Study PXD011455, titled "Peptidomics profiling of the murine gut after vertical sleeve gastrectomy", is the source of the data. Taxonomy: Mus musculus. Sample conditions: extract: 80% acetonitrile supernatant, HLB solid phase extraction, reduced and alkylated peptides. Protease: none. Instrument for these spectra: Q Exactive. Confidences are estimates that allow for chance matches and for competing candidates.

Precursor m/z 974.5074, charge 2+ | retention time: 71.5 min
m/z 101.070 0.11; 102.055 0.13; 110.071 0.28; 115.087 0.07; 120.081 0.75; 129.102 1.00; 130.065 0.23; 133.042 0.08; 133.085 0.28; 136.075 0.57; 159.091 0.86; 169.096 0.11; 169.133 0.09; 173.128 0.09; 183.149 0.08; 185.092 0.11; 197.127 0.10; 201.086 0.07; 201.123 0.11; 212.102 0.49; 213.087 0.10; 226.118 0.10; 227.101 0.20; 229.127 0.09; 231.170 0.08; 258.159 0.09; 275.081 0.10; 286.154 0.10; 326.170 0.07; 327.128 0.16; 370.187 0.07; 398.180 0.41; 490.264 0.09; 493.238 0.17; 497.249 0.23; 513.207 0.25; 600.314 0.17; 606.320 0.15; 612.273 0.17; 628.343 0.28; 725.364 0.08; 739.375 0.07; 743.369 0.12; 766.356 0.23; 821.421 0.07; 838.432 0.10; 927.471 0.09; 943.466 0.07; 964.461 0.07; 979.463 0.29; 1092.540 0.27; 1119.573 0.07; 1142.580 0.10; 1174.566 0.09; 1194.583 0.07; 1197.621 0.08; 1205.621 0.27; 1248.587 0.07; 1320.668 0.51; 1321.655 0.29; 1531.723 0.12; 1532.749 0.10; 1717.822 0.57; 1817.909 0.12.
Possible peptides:
1. SNKYIC(+57.02)GGVLLDPNWVL (0.99)
PTMs: carbamidomethylation on C6
Chemical formula: C89H138N22O25S
Calculated monoisotopic mass: 1946.9924 Da
Mass error: +4.0 ppm
Explained intensity: 47%
Bonds covered: 9 of 16
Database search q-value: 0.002
Stretches of unproven order: S1-Y4, G7-V9, P13-N14, V16-L17
Marked peaks: y2 (231.170) | y5 (628.343) | y6 (743.369) | b4 (493.238) | b5 (606.320) | b6 (766.356) | b9 (979.463) | b10 (1092.540) | b11 (1205.621) | b12 (1320.668) | b14 (1531.723) | b15 (1717.822) | y6-H2O (725.364) | y7-H2O (838.432) | int(C(+57.02)GG) (275.081) | int(LDP) (326.170) | int(DPN) (327.128) | int(PNW) (398.180) | int(PNWV) (497.249) | int(DPNW) (513.207) | imm(C(cam)) (133.042) | imm(Y) (136.075) | imm(W) (159.091)